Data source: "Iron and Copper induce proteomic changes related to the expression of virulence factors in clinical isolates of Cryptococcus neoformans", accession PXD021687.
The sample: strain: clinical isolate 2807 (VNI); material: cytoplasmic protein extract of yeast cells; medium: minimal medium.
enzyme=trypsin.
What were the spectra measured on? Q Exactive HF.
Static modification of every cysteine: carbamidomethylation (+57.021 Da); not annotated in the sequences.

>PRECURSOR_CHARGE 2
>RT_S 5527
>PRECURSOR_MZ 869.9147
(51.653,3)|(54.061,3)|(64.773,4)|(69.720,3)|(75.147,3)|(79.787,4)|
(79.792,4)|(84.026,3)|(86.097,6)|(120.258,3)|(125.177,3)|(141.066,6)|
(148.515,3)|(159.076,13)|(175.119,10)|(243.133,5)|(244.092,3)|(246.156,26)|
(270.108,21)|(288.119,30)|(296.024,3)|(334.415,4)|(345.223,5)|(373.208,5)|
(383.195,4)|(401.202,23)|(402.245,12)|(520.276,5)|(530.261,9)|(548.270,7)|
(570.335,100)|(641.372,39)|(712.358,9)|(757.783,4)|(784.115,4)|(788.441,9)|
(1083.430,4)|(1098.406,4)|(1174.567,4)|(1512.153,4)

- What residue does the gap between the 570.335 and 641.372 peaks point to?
  The step is 71.037; alanine (A) has residue mass 71.037 and matches it.

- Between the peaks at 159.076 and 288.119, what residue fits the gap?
  The gap equals 129.043 and corresponds to glutamate (E), which has a residue mass of 129.043.

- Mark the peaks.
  {"y1": 175.12, "y2": 246.16, "y3": 345.22, "y4": 402.25, "y6": 570.34, "y7": 641.37, "y8": 788.44, "b2": 159.08, "b3": 288.12, "b4": 401.20, "b5": 548.27, "b2-H2O": 141.07, "b3-H2O": 270.11, "b4-H2O": 383.20, "b5-H2O": 530.26, "a4": 373.21, "a5": 520.28, "internal EL": 243.13, "internal EN": 244.09, "imm L/I": 86.10}

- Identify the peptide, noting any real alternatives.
  GTELFCENFAPAGVAR
Confidence in the match: high